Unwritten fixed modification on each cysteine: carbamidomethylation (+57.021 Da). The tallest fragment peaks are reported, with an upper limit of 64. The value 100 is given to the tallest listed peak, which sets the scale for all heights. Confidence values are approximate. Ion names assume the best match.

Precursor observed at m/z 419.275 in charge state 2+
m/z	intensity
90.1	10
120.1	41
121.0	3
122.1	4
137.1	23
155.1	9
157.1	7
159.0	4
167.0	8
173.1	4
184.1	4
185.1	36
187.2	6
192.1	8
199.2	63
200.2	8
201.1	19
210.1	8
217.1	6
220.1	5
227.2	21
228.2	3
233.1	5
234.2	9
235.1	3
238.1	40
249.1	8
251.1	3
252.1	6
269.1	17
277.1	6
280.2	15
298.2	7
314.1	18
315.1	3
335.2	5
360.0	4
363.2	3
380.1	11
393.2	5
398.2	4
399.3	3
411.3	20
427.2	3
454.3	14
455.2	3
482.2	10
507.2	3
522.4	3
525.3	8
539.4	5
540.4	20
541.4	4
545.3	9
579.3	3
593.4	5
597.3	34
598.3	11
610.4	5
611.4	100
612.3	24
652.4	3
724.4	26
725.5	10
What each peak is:
185.1 y(1)
298.2 y(2)
411.3 y(3)
482.2 y(4)
611.4 y(5)
724.4 y(6)
227.2 b(2)
427.2 b(4)
540.4 b(5)
167.0 y(1)-H2O
280.2 y(2)-H2O
593.4 y(5)-H2O
522.4 b(5)-H2O
199.2 a(2)
541.4 b(5)+i
612.3 y(5)+i
725.5 y(6)+i
Plausible peptides:
* LLEAIIR(+10) (50%)
* LLEALLR(+10) (50%)
I/L variants: identical fragment masses.

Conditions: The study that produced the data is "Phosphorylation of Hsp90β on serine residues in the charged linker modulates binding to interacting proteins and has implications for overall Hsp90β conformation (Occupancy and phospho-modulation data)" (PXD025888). Species sampled: Homo sapiens. The data come from Orbitrap Fusion. Fragment m/z values are accurate only to about 0.5.